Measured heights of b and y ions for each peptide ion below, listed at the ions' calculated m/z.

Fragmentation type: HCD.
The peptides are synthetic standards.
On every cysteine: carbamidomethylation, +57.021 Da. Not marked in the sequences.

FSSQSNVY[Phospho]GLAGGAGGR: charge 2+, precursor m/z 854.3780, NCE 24
1419.594, 5 = b14
1348.557, 2 = b13
1291.535, 2 = b12
1258.558, 47 = y13
1234.514, 13 = b11
1171.526, 37 = y12
1163.477, 10 = b10
1057.483, 33 = y11
1050.393, 2 = b9
993.371, 11 = b8
958.414, 100 = y10
780.844, 10 = y16(2+)
750.342, 18 = b7
737.328, 40 = y15(2+)
715.385, 47 = y9
693.812, 14 = y14(2+)
658.363, 8 = y8
651.273, 7 = b6
629.782, 5 = y13(2+)
586.266, 4 = y12(2+)
545.279, 48 = y7
537.230, 8 = b5
474.242, 49 = y6
450.198, 12 = b4
417.220, 13 = y5
360.199, 8 = y4
322.140, 1 = b3
289.162, 18 = y3
235.108, 9 = b2
232.140, 6 = y2
175.119, 3 = y1

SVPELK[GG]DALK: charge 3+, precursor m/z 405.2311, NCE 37
930.525, 31 = y7
801.483, 25 = y6
688.399, 18 = y5
514.293, 16 = y8(2+)
446.261, 36 = y4
331.234, 33 = y3
260.197, 24 = y2
187.108, 41 = b2
147.113, 100 = y1

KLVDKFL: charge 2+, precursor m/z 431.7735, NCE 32
734.445, 53 = y6
731.445, 13 = b6
621.361, 73 = y5
584.377, 73 = b5
522.292, 53 = y4
456.282, 100 = b4
407.265, 53 = y3
366.226, 20 = b6(2+)
341.255, 40 = b3
279.170, 73 = y2
242.186, 33 = b2
132.102, 73 = y1

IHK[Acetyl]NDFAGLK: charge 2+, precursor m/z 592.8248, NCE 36
1071.558, 5 = y9
934.499, 71 = y8
925.453, 32 = b8
764.394, 39 = y7
650.326, 18 = b5
536.283, 100 = y9(2+)
535.324, 22 = y5
421.256, 18 = b3
388.255, 18 = y4
317.218, 33 = y3
260.197, 17 = y2
251.150, 67 = b2
147.113, 81 = y1

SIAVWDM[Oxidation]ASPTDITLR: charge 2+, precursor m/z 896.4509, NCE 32
1591.778, 2 = y14
1520.741, 2 = y13
1421.673, 26 = y12
1403.651, 2 = b13
1235.594, 32 = y11
1120.567, 14 = y10
973.531, 33 = y9
902.494, 45 = y8
890.408, 1 = b8
819.371, 2 = b7
815.462, 67 = y7
718.409, 1 = y6
711.340, 3 = y12(2+)
672.335, 3 = b6
617.362, 4 = y5
560.787, 2 = y10(2+)
557.308, 6 = b5
502.335, 22 = y4
389.251, 15 = y3
371.229, 22 = b4
288.203, 4 = y2
272.160, 100 = b3
201.123, 47 = b2
175.119, 10 = y1

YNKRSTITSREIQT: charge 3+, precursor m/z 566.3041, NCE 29
947.516, 6 = y8
863.473, 6 = b7
834.432, 47 = y7
789.423, 94 = b13(2+)
767.421, 41 = y13(2+)
750.389, 12 = b6
733.384, 24 = y6
725.394, 100 = b12(2+)
710.399, 35 = y12(2+)
668.852, 41 = b11(2+)
649.342, 3 = b5
646.352, 9 = y5
604.331, 3 = b10(2+)
482.764, 6 = b8(2+)
474.261, 3 = y8(2+)
432.240, 29 = b7(2+)
375.698, 9 = b6(2+)
278.114, 6 = b2
248.124, 6 = y2
136.074, 62 = imm(Y)
120.066, 35 = y1

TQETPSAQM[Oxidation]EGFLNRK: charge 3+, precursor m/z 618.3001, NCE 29
1393.689, 2 = y12
1296.636, 1 = y11
1209.604, 2 = y10
1138.567, 3 = y9
1010.509, 6 = y8
863.473, 7 = y7
812.393, 46 = y14(2+)
747.872, 33 = y13(2+)
734.431, 11 = y6
697.348, 100 = y12(2+)
677.409, 3 = y5
648.822, 7 = y11(2+)
605.306, 5 = y10(2+)
569.787, 2 = y9(2+)
530.341, 4 = y4
505.758, 2 = y8(2+)
460.204, 4 = b4
417.257, 4 = y3
367.719, 3 = y6(2+)
359.156, 10 = b3
303.214, 2 = y2
230.114, 38 = b2
147.113, 2 = y1

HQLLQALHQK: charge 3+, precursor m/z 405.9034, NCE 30
837.494, 3 = y7
804.473, 3 = b7
724.410, 9 = y6
691.389, 13 = b6
620.352, 15 = b5
596.352, 40 = y5
535.299, 2 = b9(2+)
525.314, 21 = y4
492.293, 55 = b4
471.269, 2 = b8(2+)
419.251, 2 = y7(2+)
412.230, 45 = y3
379.209, 100 = b3
346.198, 1 = b6(2+)
310.679, 5 = b5(2+)
298.679, 4 = y5(2+)
275.171, 17 = y2
266.125, 78 = b2
263.161, 5 = y4(2+)
246.650, 5 = b4(2+)
206.619, 7 = y3(2+)
147.113, 7 = y1

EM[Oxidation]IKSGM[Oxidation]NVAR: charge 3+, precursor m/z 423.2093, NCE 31
878.451, 3 = y8
750.356, 40 = y7
663.324, 12 = y6
569.789, 6 = y10(2+)
496.271, 35 = y9(2+)
459.267, 58 = y4
439.729, 58 = y8(2+)
375.682, 4 = y7(2+)
345.224, 39 = y3
277.085, 6 = b2
246.156, 100 = y2
175.119, 26 = y1
173.116, 1 = y3(2+)

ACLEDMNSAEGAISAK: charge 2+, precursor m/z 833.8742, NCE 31
1435.673, 20 = y14
1322.589, 35 = y13
1193.547, 49 = y12
1078.520, 33 = y11
947.479, 55 = y10
921.344, 3 = b8
833.436, 61 = y9
746.404, 22 = y8
720.269, 4 = b6
675.367, 23 = y7
589.229, 10 = b5
546.325, 32 = y6
489.303, 7 = y5
474.202, 10 = b4
418.266, 23 = y4
345.159, 27 = b3
305.182, 42 = y3
232.075, 100 = b2
218.150, 9 = y2
147.113, 11 = y1

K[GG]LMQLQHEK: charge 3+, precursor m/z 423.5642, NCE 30
1026.540, 17 = y8
913.456, 54 = y7
782.416, 48 = y6
728.412, 6 = b5
654.357, 96 = y5
615.328, 10 = b4
541.273, 56 = y4
513.774, 48 = y8(2+)
487.270, 32 = b3
457.232, 80 = y7(2+)
413.214, 100 = y3
391.711, 9 = y6(2+)
356.229, 25 = b2
327.682, 10 = y5(2+)
276.155, 21 = y2
271.140, 9 = y4(2+)
207.111, 6 = y3(2+)
147.113, 26 = y1